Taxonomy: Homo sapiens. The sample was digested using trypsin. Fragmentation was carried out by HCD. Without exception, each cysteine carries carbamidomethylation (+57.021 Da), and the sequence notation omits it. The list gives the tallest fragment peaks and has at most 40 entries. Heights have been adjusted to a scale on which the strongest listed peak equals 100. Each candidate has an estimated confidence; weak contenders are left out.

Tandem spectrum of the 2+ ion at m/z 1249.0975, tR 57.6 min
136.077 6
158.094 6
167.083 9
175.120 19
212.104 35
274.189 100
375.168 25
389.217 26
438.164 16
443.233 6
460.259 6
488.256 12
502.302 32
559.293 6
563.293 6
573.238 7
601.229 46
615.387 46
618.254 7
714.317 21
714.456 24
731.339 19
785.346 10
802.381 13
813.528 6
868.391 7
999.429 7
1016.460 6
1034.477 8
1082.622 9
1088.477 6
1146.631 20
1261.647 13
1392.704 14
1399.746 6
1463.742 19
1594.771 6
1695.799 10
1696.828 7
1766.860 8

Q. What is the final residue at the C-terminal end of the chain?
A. Arginine, symbol R.

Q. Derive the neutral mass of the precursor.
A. It comes to 2496.180 Da, via (m/z − 1.00728) × 2.

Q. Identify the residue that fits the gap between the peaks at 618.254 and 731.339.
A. Taking the difference yields 113.085, in agreement with leucine or isoleucine (L/I), residue mass 113.084.

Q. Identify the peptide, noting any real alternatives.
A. QDPNYLATMAMDGM[Oxidation]EVVILDVR
Assignment confidence: 99%

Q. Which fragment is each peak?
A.
136.08	immonium Y
158.09	y1-NH3
175.12	y1
212.10	internal-PN
274.19	y2
375.17	internal-PNY
389.22	y3
438.16	b4-NH3
488.26	internal-PNYL
502.30	y4
559.29	internal-PNYLA
601.23	b5-NH3
615.39	y5
618.25	b5
714.32	b6-NH3
714.46	y6
731.34	b6
785.35	b7-NH3
802.38	b7
813.53	y7
1016.46	b9-H2O
1034.48	b9
1082.62	y10-CH4SO
1088.48	b10-NH3
1146.63	y10
1261.65	y11
1392.70	y12
1463.74	y13
1594.77	y14
1695.80	y15
1766.86	y16